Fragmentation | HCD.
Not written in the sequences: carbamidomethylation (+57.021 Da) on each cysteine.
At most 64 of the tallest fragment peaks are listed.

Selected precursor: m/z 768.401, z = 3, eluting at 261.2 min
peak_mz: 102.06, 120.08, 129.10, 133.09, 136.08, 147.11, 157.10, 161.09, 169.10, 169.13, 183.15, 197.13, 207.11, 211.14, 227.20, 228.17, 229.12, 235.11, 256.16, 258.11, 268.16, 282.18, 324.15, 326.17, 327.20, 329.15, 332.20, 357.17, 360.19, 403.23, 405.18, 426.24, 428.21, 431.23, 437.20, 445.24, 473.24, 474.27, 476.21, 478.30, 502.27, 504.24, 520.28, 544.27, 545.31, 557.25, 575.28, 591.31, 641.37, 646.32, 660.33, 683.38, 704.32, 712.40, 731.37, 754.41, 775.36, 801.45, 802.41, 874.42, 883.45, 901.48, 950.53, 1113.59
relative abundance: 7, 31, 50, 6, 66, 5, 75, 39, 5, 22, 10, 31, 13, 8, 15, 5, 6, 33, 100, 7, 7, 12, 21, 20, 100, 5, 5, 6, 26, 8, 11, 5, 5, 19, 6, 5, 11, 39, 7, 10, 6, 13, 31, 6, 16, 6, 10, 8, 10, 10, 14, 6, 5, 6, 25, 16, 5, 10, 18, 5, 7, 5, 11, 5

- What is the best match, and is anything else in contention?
  [Carbamyl]-IVAFADAAVEPIDFPIAPVYAA (0.99)

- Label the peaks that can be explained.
  102.06 → immonium E
120.08 → immonium F
129.10 → a1
136.08 → immonium Y
157.10 → b1
161.09 → y2
169.10 → int AP
169.13 → int PV-CO
183.15 → int PI-CO
197.13 → int PV
207.11 → int YA-CO
211.14 → int PI
228.17 → a2
229.12 → int VE
235.11 → int YA
256.16 → b2
258.11 → int ADA
268.16 → int APV
282.18 → int PIA
324.15 → y3
326.17 → int VEP
327.20 → b3
329.15 → int ADAA
357.17 → int DAAV
360.19 → int PVY
405.18 → int AFAD
431.23 → int APVY
473.24 → int PIDF
474.27 → b4
478.30 → int PIAPV
520.28 → y5
545.31 → b5
591.31 → y6
641.37 → int PIAPVY
660.33 → b6
683.38 → int PIDFPI
731.37 → b7
801.45 → y8
802.41 → b8
901.48 → b9

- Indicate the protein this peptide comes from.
  Acetyl-CoA acetyltransferase, mitochondrial (ACAT1, P24752), residues 312 to 333.